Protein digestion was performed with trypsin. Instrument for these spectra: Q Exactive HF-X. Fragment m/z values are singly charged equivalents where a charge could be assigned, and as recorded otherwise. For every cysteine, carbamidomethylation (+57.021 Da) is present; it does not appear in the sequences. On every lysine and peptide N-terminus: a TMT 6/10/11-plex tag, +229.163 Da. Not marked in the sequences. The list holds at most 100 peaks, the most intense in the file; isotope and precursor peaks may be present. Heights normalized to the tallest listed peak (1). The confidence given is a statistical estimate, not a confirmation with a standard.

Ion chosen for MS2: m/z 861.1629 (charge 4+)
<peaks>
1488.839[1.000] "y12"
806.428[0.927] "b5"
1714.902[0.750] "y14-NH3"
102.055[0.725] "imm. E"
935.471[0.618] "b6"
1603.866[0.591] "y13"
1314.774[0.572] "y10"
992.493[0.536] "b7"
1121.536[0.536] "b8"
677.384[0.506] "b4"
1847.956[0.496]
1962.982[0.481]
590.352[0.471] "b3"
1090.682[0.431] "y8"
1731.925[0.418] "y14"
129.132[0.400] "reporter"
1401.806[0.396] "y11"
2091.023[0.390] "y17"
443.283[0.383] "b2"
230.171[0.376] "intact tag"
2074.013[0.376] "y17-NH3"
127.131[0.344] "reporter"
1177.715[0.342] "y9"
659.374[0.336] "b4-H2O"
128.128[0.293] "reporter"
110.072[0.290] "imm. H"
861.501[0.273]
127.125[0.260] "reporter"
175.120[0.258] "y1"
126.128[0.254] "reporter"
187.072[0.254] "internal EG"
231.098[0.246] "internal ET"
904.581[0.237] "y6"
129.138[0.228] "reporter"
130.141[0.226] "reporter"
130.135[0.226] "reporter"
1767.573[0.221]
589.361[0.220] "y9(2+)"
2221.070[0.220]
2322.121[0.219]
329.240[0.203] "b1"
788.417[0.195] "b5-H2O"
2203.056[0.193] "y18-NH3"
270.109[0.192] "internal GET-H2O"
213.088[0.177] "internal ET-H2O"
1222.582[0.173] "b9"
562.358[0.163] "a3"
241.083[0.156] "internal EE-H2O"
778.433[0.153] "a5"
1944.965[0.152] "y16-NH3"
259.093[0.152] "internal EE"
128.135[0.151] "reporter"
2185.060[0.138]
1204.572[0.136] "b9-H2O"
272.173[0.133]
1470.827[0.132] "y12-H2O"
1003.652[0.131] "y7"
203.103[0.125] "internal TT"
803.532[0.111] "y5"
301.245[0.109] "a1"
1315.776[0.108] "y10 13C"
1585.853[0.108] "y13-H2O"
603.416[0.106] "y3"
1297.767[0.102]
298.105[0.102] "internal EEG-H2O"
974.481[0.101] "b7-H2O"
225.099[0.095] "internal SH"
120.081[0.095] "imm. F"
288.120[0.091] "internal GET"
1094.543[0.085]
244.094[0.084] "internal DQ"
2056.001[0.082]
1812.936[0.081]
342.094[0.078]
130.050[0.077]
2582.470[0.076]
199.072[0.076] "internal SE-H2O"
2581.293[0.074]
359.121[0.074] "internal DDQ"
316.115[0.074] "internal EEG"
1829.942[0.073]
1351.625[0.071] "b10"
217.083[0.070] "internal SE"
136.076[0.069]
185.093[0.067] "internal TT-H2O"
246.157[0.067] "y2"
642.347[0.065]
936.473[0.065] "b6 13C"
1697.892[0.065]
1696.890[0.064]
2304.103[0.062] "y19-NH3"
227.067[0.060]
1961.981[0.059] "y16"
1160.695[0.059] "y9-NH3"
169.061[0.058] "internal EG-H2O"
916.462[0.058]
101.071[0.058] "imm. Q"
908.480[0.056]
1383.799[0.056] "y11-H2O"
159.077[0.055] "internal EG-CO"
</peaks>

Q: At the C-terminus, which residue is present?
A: Arginine, i.e. R.

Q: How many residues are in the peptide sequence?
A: 27 residues.

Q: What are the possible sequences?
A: VNFSEEGETEEDDQDSSHSSVTTVKAR
Certainty: confident